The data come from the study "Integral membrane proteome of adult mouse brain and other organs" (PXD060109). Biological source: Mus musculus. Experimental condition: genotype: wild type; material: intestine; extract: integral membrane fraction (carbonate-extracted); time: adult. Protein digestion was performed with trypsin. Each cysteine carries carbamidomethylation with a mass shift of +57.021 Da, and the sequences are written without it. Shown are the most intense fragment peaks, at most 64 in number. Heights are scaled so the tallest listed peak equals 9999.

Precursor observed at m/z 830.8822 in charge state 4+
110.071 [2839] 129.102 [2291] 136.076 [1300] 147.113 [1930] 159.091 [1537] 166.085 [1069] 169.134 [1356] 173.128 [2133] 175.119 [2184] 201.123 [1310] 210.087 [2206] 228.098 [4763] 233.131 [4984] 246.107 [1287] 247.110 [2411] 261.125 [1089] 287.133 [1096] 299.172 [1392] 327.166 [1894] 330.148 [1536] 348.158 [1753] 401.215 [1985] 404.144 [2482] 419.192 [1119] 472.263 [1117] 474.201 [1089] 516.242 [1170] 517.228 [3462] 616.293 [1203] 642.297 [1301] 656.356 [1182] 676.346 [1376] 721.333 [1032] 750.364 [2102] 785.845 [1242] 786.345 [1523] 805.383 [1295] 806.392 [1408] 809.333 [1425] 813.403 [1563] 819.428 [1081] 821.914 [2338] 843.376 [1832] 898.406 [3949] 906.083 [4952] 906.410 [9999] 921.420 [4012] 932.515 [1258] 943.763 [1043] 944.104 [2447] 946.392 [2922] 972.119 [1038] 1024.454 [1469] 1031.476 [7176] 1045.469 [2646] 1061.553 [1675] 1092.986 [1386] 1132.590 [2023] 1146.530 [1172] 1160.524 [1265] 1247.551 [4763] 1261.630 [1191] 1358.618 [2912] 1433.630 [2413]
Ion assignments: y1+ +R 175.119 | y3+ +PE 401.215 | y5+ +FQ 676.346 | y6+ +E 805.383 | y8+ +PE 1031.476 | y8++ 516.242 | y9+ +E 1160.524 | y10+ +S 1247.551 | y11+ +W 1433.630 | y12++ +H 785.845 | y14++ +PQ 898.406 | y16++ +HD 1024.454 | y17++ +H 1092.986 | y22++ 1358.618 | y22+++ 906.083 | y23+++ +I 943.763 | b3+ +GST 246.107 | y2-NH3+ 287.133 | b3-H2O+ 228.098 | b4-H2O+ 327.166 | b5-H2O+ 474.201 | internal TV-CO 173.128 | internal TV 201.123 | internal M[+15.9949]I-CO 233.131 | internal VM[+15.9949] 247.110 | internal M[+15.9949]I 261.125 | internal TVM[+15.9949]-H2O 330.148 | internal TVM[+15.9949] 348.158 | internal PSYA 419.192 | H immonium 110.071 | Y immonium 136.076 | W immonium 159.091 | y12++ isotope 786.345 | y22+++ isotope 906.410 | y23+++ isotope 944.104
First choice: GSTVM[+15.9949]IPSYALHHDPQHWSEPEEFQPER
Estimated probability: 99%
Molecular formula: C147H210N40O47S | Monoisotopic mass: 3319.4993 Da | Error: +0.1 ppm | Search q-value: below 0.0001 | From protein: Cytochrome P450 3A11 (Cyp3a11, Q64459) | Taxon: Mus musculus | Order not shown by the fragments: G1-T3, V4-M5, P7-L11, H13-D14, P15-Q16, P21-E22, F24-Q25, P26-E27